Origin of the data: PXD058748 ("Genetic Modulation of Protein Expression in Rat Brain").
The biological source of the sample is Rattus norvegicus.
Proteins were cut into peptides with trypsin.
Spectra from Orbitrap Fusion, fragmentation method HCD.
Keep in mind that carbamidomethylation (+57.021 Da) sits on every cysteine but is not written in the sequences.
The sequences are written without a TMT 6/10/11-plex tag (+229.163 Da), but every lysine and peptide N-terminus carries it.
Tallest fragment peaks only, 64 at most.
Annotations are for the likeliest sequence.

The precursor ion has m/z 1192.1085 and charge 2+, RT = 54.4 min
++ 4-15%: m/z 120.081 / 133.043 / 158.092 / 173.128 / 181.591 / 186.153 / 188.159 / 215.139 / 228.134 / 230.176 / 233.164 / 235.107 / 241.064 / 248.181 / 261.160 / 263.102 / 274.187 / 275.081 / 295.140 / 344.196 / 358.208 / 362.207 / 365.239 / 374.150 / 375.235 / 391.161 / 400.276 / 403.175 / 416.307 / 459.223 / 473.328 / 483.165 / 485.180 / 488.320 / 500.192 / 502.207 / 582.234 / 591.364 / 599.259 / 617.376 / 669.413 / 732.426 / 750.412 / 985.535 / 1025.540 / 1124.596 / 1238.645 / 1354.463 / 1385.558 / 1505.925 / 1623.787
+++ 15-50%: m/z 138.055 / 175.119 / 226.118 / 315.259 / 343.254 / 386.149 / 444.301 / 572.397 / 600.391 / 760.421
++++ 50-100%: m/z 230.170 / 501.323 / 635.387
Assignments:
175.119 y1 +R
274.187 y2 +V
375.235 y3 +T
488.320 y4 +L
635.387 y5 +F
750.412 y6 +D
1025.540 y8 +QF
1238.645 y10 +NV
1623.787 y13 +PQC
343.254 b1 +L
444.301 b2 +T
501.323 b3 +G
600.391 b4 +V
760.421 b5 +C
985.535 b7 +PQ
158.092 y1-NH3
358.208 y3-NH3
617.376 y5-H2O
315.259 a1
416.307 a2
473.328 a3
572.397 a4
732.426 a5
215.139 int LT
226.118 int PQ
228.134 int VQ
233.164 int FL-CO
235.107 int FD-CO
261.160 int FL
263.102 int FD
275.081 int CN
344.196 int FLT-H2O
362.207 int FLT
374.150 int CNV
386.149 int CPQ
391.161 int QFD
500.192 int PQCN
502.207 int QCNV
599.259 int PQCNV
120.081 immonium F
133.043 immonium C(cam)
230.170 tag ion
Plausible peptides: {"LTGVCPQCNVQFDFLTVR": "almost certain, 99%"}
Monoisotopic mass: 2382.2027 Da | Mass error: -0.1 ppm | Matched intensity: 81% | Backbone bonds with an ion: 14 of 17 | From protein: ATP-binding cassette, subfamily A (ABC1), member 8a (Abca8a, D3ZCF8) | Residues: 565-582 | Protein's organism: Rattus norvegicus